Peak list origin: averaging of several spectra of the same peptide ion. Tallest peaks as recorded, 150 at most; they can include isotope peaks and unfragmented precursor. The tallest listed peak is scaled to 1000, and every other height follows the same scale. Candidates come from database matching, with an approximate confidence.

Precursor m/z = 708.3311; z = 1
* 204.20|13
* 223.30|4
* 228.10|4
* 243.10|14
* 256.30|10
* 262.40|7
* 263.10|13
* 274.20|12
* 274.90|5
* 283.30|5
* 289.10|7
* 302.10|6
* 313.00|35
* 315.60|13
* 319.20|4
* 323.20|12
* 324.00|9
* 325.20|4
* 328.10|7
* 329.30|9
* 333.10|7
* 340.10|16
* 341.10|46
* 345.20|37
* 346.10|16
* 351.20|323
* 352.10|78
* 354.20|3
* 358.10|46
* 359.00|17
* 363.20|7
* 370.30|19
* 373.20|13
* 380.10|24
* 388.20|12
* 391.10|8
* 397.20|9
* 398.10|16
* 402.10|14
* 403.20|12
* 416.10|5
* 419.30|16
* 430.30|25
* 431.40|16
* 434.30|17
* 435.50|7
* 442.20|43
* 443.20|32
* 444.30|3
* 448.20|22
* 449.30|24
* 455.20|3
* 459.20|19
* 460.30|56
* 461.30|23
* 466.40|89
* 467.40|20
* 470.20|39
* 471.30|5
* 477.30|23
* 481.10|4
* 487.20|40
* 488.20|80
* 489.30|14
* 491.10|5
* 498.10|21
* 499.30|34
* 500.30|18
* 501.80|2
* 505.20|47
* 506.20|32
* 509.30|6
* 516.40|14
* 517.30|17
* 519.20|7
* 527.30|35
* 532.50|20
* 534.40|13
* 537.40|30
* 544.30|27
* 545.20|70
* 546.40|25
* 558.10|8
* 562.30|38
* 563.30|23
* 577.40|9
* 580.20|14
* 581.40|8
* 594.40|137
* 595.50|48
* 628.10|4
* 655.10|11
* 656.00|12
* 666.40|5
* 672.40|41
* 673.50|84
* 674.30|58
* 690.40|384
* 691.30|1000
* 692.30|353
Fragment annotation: y3 +FGK 351.20; y4 +D 466.40; y6 +GA 594.40; b5-NH3 488.20; parent-H2O 690.40; parent-NH3 691.30; y3 13C 352.10; y4 13C 467.40; b5-NH3 13C 489.30; y6 13C 595.50
Top candidate: NGADFGK (prob. 0.99)
Calculated mass: 707.3239 Da | Bonds covered: 3 of 6 | Stretches of unproven order: G2-A3, F5-K7

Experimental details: Source species: Escherichia coli. Fragmentation method: CID. The fragment scans are low resolution (about ±0.5 m/z).